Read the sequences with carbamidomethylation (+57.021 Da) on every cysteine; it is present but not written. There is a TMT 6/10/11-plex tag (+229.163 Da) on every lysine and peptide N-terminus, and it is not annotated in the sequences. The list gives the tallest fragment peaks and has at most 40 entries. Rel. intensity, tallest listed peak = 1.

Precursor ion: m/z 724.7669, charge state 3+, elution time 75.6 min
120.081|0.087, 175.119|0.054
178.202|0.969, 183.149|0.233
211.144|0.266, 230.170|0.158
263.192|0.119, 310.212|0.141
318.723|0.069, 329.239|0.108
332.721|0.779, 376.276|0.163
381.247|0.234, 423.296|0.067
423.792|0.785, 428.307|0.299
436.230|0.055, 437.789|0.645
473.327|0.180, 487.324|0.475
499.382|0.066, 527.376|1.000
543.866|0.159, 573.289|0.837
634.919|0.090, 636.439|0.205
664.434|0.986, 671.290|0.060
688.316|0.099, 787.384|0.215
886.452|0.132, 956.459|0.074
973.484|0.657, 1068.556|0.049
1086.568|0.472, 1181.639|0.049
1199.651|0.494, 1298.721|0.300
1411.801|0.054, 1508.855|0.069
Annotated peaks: y1 +R at 175.119; y3 +FN at 436.230; y4 +H at 573.289; y5 +D at 688.316; y6 +V at 787.384; y7 +V at 886.452; y8 +S at 973.484; y9 +L at 1086.568; y10 +L at 1199.651; y11 +V at 1298.721; y12 +L at 1411.801; y13 +P at 1508.855; b1 +V at 329.239; b2 +V at 428.307; b3 +V at 527.376; b4 +H at 664.434; b4^2 at 332.721; b5^2 +P at 381.247; b6^2 +L at 437.789; b7^2 +V at 487.324; b8^2 +L at 543.866; y5-17 at 671.290; y8-17 at 956.459; y9-18 at 1068.556; y10-18 at 1181.639; b10-18^2 at 634.919; a3 at 499.382; a4 at 636.439; int PL-28 at 183.149; int PL at 211.144; int PLV at 310.212; int PLVL at 423.296; F immonium at 120.081; whole tag at 230.170
Ranked matches:
1. VVVHPLVLLSVVDHFNR: 0.99
Elemental formula: C99[13C]4H167N26[15N]O24
Monoisotopic mass: 2171.2782 Da
Precursor mass error: +0.3 ppm
Explained intensity: 81%
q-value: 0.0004
Source protein: 26S proteasome non-ATPase regulatory subunit 7 (Psmd7, P26516)
Position in protein: 9-25
Taxon: Mus musculus
Observed mass: 2171.279 Da
Order not shown by the fragments: F15-N16

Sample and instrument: organism=Mus musculus. Sample conditions: run type: fraction series; material: liver; genotype: Hlcs floxed; time: 24 h fasted; tmt mix: eGFP-injected control and iCre-injected Hlcs liver knockout; fraction: 23. enzyme=trypsin. Precursors were fragmented using HCD; instrument: Orbitrap Fusion Lumos.